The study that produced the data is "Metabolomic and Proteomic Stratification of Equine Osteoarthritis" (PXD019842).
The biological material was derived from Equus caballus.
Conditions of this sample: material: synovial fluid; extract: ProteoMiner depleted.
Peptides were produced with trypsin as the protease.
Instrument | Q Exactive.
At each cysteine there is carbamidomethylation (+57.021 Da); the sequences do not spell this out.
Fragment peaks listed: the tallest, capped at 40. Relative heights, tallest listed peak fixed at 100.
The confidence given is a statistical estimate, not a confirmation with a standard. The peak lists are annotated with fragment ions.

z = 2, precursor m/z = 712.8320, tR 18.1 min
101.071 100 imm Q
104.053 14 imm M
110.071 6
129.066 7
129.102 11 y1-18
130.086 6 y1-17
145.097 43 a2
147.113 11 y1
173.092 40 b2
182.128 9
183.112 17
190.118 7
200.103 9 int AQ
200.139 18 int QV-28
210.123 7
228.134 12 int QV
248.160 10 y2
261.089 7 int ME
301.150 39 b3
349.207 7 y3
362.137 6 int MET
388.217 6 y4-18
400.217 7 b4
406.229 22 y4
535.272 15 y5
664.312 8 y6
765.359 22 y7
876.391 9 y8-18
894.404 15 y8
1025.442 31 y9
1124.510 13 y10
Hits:
- TAQVMETEEGTTK: high
Modified residues: none | Formula: C57H97N15O25S | Bond coverage: 11 of 12 | Neutral mass: 1423.649 Da | Order taken from the database: T1-A2